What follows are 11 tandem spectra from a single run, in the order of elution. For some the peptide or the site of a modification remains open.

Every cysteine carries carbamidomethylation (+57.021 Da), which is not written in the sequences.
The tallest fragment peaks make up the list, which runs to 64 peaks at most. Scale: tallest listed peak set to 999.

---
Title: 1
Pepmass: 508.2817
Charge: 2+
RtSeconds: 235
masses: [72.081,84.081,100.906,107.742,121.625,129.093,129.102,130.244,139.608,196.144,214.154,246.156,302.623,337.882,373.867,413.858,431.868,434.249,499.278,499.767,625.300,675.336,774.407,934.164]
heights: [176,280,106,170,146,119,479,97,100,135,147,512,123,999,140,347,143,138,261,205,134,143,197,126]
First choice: QLVEKGDAR, probability 0.90
Monoisotopic mass: 1014.5458 Da; Intensity explained: 35%; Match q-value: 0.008; Protein's organism: Aspergillus brasiliensis; Measured neutral mass: 1014.549 Da
Ions assigned: [(72.081, "immonium V"), (84.081, "immonium K-NH3"), (214.154, "a2"), (246.156, "y2"), (499.278, "parent-H2O++"), (499.767, "parent-NH3++"), (675.336, "y6"), (774.407, "y7")]

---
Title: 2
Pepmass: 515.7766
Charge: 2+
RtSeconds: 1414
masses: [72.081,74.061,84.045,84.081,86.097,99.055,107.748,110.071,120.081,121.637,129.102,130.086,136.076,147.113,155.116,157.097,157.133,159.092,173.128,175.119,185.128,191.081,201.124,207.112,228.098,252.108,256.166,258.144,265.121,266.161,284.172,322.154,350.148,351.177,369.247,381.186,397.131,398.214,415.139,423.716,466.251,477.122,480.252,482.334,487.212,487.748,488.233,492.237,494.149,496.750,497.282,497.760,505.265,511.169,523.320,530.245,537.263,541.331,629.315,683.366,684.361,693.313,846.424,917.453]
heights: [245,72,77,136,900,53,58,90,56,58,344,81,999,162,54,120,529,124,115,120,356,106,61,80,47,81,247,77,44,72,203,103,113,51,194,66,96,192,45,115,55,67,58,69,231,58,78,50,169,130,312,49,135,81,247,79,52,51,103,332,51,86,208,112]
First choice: LAYWVNHK, probability 0.99
Monoisotopic mass: 1029.5396 Da; Intensity explained: 62%; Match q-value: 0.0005; Protein's organism: Aspergillus brasiliensis; Measured neutral mass: 1029.539 Da
Ions assigned: [(72.081, "immonium V"), (84.081, "immonium K-NH3"), (86.097, "immonium L/I"), (110.071, "immonium H"), (129.102, "y1-H2O"), (130.086, "y1-NH3"), (136.076, "immonium Y"), (147.113, "y1"), (157.133, "a2"), (159.092, "immonium W"), (185.128, "b2"), (252.108, "internal NH"), (266.161, "y2-H2O"), (284.172, "y2"), (322.154, "internal YW-CO"), (350.148, "internal YW"), (351.177, "internal VNH"), (381.186, "y3-NH3"), (398.214, "y3"), (423.716, "y6++"), (480.252, "y4-NH3"), (497.282, "y4"), (683.366, "y5"), (846.424, "y6"), (917.453, "y7")]

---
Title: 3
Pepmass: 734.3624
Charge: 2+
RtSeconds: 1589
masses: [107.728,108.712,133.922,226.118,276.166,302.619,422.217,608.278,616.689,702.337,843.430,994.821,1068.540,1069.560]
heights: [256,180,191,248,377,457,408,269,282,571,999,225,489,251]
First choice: GVENPGAPGGQLDTR, probability 0.60
Measured neutral mass: 1466.710 Da
Ions assigned: [(226.118, "internal PGA"), (276.166, "y2"), (422.217, "y8++"), (608.278, "b7-NH3"), (843.430, "y8"), (1068.540, "y11")]

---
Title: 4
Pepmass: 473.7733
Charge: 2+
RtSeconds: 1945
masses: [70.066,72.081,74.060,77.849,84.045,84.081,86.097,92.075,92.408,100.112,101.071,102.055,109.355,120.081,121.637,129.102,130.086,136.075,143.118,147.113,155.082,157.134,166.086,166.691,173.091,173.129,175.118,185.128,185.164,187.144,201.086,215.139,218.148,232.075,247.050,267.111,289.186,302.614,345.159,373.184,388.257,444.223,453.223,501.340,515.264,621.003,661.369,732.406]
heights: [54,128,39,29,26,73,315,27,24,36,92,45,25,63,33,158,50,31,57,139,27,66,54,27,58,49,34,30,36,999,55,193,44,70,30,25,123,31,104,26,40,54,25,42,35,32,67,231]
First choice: TIACLVAAK, probability 0.99
Monoisotopic mass: 945.5317 Da; Intensity explained: 72%; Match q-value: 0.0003; Protein's organism: Aspergillus brasiliensis; Measured neutral mass: 945.532 Da
Ions assigned: [(72.081, "immonium V"), (74.060, "a1"), (84.081, "immonium K-NH3"), (86.097, "immonium L/I"), (129.102, "y1-H2O"), (130.086, "y1-NH3"), (147.113, "y1"), (157.134, "internal IA-CO"), (185.128, "internal IA"), (187.144, "a2"), (215.139, "b2"), (218.148, "y2"), (232.075, "internal AC"), (289.186, "y3"), (345.159, "internal IAC"), (388.257, "y4"), (501.340, "y5"), (661.369, "y6"), (732.406, "y7")]

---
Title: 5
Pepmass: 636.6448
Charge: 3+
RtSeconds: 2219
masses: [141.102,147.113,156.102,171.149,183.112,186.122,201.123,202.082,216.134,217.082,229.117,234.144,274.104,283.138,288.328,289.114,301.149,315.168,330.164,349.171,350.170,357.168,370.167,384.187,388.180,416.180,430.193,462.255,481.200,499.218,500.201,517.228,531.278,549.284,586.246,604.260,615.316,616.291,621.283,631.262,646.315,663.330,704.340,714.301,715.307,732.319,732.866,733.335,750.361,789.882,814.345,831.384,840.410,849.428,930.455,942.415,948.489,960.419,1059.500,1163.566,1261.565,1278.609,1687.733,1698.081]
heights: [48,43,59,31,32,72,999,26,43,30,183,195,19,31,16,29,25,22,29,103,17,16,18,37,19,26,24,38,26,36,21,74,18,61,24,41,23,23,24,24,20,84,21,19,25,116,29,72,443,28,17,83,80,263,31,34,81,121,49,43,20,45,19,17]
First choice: DITDGKDSQVVSNSLDSK, probability 0.99
Monoisotopic mass: 1906.9120 Da; Intensity explained: 75%; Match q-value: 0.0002; Protein's organism: Aspergillus brasiliensis; Measured neutral mass: 1906.913 Da
Ions assigned: [(147.113, "y1"), (186.122, "internal GK"), (201.123, "a2"), (202.082, "internal SN"), (216.134, "y2-H2O"), (217.082, "internal TD"), (229.117, "b2"), (234.144, "y2"), (274.104, "internal TDG"), (289.114, "internal SNS"), (301.149, "internal DGK"), (315.168, "internal SQV"), (330.164, "b3"), (349.171, "y3"), (388.180, "internal GKDS"), (430.193, "internal DSQV"), (462.255, "y4"), (531.278, "y5-H2O"), (549.284, "y5"), (663.330, "y6"), (733.335, "y7-NH3"), (750.361, "y7"), (789.882, "y15++"), (814.345, "b8-H2O"), (840.410, "y16++"), (849.428, "y8"), (942.415, "b9-H2O"), (948.489, "y9"), (960.419, "b9"), (1059.500, "b10"), (1278.609, "y12")]

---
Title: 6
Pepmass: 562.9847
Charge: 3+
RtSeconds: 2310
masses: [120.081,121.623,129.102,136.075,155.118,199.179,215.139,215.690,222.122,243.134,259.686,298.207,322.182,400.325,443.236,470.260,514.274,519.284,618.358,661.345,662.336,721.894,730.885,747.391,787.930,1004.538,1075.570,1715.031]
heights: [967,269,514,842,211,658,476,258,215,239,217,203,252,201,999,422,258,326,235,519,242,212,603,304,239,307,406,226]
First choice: LLTGNLAEKEVATATR, probability 0.90
Monoisotopic mass: 1685.9312 Da; Intensity explained: 28%; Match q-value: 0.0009; Protein's organism: Aspergillus brasiliensis; Measured neutral mass: 1685.932 Da
Ions assigned: [(199.179, "a2"), (519.284, "y5"), (618.358, "y6"), (721.894, "y14-H2O++"), (730.885, "y14++"), (747.391, "y7"), (1004.538, "y9"), (1075.570, "y10")]

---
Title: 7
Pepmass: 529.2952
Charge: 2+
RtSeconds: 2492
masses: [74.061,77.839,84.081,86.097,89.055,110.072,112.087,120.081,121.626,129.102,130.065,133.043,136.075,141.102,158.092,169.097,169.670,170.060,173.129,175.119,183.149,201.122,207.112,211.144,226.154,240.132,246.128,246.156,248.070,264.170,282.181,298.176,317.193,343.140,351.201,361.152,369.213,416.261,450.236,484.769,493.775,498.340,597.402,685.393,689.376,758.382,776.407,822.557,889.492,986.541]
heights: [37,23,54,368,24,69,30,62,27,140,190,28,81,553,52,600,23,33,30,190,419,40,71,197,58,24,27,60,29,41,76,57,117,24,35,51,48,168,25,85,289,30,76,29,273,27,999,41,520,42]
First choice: APLSCLVAAR, probability 0.99
Monoisotopic mass: 1056.5750 Da; Intensity explained: 82%; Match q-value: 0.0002; Protein's organism: Aspergillus brasiliensis; Measured neutral mass: 1056.576 Da
Ions assigned: [(86.097, "immonium L/I"), (112.087, "immonium R-NH3"), (133.043, "immonium C(cam)"), (141.102, "a2"), (158.092, "y1-NH3"), (169.097, "b2"), (173.129, "internal LS-CO"), (175.119, "y1"), (183.149, "internal PL-CO"), (201.122, "internal LS"), (211.144, "internal PL"), (246.156, "y2"), (248.070, "internal SC"), (264.170, "b3-H2O"), (282.181, "b3"), (298.176, "internal PLS"), (317.193, "y3"), (351.201, "b4-H2O"), (361.152, "internal LSC"), (369.213, "b4"), (416.261, "y4"), (484.769, "y9-H2O++"), (493.775, "y9++"), (689.376, "y6"), (776.407, "y7"), (889.492, "y8"), (986.541, "y9")]

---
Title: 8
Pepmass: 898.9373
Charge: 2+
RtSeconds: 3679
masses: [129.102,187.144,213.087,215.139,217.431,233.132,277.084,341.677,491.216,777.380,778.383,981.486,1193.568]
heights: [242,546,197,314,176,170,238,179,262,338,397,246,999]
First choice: TIEM[Oxidation]LPDDQIESYVK, probability 0.90
Monoisotopic mass: 1795.8550 Da; Intensity explained: 71%; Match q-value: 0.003; Protein's organism: Aspergillus brasiliensis; Measured neutral mass: 1795.860 Da
Ions assigned: [(129.102, "y1-H2O"), (187.144, "a2"), (213.087, "internal PD"), (215.139, "b2"), (277.084, "internal EM[Oxidation]"), (491.216, "b4"), (981.486, "y8"), (1193.568, "y10")]

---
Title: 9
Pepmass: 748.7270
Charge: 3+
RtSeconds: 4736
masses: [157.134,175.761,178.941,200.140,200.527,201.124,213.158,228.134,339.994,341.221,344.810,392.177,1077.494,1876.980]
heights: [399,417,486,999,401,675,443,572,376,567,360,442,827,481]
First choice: NILNSVLVNTVSSEAEVEQAK, probability 0.60
Measured neutral mass: 2243.159 Da
Ions assigned: [(200.140, "a2"), (201.124, "y2-NH3"), (213.158, "internal VL"), (228.134, "b2"), (341.221, "b3"), (1077.494, "y10")]

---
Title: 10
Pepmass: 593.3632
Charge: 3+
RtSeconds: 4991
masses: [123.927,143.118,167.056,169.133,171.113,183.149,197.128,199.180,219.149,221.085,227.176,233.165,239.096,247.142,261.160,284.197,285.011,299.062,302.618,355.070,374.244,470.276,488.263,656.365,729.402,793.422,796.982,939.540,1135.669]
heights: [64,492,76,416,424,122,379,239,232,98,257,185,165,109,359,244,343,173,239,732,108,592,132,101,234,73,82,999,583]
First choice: AVIIFVPVPLLQGFHK, probability 0.90
Monoisotopic mass: 1777.0654 Da; Intensity explained: 73%; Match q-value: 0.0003; Protein's organism: Aspergillus brasiliensis; Measured neutral mass: 1777.068 Da
Ions assigned: [(143.118, "a2"), (169.133, "internal VP-CO"), (171.113, "b2"), (197.128, "internal VP"), (199.180, "internal II-CO"), (219.149, "internal FV-CO"), (227.176, "internal II"), (233.165, "internal IF-CO"), (247.142, "internal FV"), (261.160, "internal IF"), (284.197, "b3"), (374.244, "internal IIF"), (470.276, "y8++"), (488.263, "y4"), (729.402, "y6"), (939.540, "y8"), (1135.669, "y10")]

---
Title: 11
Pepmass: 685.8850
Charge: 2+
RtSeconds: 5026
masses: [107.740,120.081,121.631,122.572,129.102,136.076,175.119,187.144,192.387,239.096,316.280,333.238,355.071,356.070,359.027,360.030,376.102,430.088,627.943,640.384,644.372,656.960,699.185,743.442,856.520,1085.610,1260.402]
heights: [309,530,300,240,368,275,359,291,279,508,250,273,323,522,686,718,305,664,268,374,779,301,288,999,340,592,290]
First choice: ATLDNLVQDILR, probability 0.90
Monoisotopic mass: 1369.7565 Da; Intensity explained: 22%; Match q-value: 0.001; Protein's organism: Aspergillus brasiliensis; Measured neutral mass: 1369.755 Da
Ions assigned: [(175.119, "y1"), (644.372, "y5"), (743.442, "y6"), (856.520, "y7")]

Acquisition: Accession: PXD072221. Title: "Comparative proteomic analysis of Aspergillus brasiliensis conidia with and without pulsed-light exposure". Sample organism: Aspergillus brasiliensis CBS 101740. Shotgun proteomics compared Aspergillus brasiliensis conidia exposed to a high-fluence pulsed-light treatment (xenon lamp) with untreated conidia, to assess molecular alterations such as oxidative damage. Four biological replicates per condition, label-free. The sample: strain: CBS 101740; material: conidia; treatment: pulsed light; dose: 1.24 J/cm2. Protease: trypsin. The instrument was Q Exactive HF.